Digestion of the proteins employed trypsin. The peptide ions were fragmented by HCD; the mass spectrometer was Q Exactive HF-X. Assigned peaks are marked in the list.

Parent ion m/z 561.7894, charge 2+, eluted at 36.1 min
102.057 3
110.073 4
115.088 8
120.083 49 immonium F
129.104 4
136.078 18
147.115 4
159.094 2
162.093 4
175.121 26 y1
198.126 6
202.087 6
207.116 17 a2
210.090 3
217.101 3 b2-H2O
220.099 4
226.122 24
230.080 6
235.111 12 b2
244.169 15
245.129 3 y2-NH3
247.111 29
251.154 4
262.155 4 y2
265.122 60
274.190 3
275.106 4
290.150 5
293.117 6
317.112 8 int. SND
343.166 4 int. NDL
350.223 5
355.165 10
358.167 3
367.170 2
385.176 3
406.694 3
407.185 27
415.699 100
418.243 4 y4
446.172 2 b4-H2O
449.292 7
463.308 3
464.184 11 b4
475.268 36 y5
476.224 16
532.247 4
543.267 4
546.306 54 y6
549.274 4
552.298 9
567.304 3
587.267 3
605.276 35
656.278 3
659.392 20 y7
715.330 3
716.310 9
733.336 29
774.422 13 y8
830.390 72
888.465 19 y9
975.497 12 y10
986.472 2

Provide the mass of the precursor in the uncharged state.
1121.564 Da, from (m/z − 1.00728) × 2.

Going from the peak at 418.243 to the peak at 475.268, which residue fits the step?
The gap amounts to 57.025; the matching residue is glycine (G) at residue mass 57.021.

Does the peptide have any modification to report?
None.

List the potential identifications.
FSNDLAGGVSR
ID confidence: 99%
Competing matches: none found

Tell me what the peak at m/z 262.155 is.
The ion y2 accounts for m/z 262.155: the last 2 residues (SR), charge 1+.

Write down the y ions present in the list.
y1, y2, y4, y5, y6, y7, y8, y9 and y10.

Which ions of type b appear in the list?
b2 and b4.